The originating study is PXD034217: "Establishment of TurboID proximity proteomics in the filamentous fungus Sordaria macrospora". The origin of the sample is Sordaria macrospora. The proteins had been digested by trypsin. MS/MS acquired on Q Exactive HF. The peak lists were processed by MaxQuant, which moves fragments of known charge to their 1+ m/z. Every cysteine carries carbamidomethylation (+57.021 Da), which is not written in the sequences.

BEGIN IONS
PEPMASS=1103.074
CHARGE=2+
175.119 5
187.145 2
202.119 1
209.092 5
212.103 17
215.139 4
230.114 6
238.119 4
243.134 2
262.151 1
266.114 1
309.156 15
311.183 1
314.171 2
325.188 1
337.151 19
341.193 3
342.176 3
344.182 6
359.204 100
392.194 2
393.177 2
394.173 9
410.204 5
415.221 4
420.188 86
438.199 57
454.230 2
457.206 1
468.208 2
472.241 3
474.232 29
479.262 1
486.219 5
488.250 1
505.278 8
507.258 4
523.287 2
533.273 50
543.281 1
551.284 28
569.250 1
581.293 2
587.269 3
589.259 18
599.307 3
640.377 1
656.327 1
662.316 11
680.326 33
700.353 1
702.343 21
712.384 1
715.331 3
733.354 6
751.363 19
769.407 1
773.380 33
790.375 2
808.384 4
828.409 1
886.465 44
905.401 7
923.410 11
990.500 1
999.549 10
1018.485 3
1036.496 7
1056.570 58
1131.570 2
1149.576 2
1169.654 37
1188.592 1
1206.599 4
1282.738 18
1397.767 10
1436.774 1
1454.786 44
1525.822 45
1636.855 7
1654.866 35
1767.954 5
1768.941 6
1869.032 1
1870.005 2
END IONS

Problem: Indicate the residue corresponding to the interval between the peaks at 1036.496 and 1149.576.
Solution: The gap amounts to 113.080; the matching residue is leucine or isoleucine (L/I) at residue mass 113.084.

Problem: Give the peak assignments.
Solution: 175.119 y1 +R | 262.151 y2 +S | 359.204 y3 +P | 474.232 y4 +D | 589.259 y5 +D | 702.343 y6 +L | 773.380 y7 +A | 886.465 y8 +L | 999.549 y9 +I | 1056.570 y10 +G | 1169.654 y11 +L | 1282.738 y12 +I | 1397.767 y13 +D | 1454.786 y14 +G | 1525.822 y15 +A | 1654.866 y16 +E | 1767.954 y17 +L | 209.092 b2 +(pyro)-QP | 266.114 b3 +G | 337.151 b4 +A | 438.199 b5 +T | 551.284 b6 +L | 680.326 b7 +E | 751.363 b8 +A | 808.384 b9 +G | 923.410 b10 +D | 1036.496 b11 +I | 1149.576 b12 +L | 1206.599 b13 +G | 341.193 y3-H2O | 342.176 y3-NH3 | 457.206 y4-NH3 | 1436.774 y14-H2O | 1636.855 y16-H2O | 420.188 b5-H2O | 533.273 b6-H2O | 662.316 b7-H2O | 733.354 b8-H2O | 790.375 b9-H2O | 905.401 b10-H2O | 1018.485 b11-H2O | 1131.570 b12-H2O | 1188.592 b13-H2O | 238.119 a3 | 309.156 a4 | 410.204 a5 | 523.287 a6 | 187.145 int(TL-CO) | 212.103 int(GAT-H2O) | 215.139 int(TL) | 230.114 int(GAT) | 243.134 int(LE) | 314.171 int(LEA) | 344.182 int(TLE) | 415.221 int(ATLE)

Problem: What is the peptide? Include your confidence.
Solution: (pyro)-QPGATLEAGDILGILALDDPSR
Estimated probability: 99%

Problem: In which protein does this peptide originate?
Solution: Biotin carboxylase (SMACR_09567, A0A8S8ZG96), residues 745 to 766.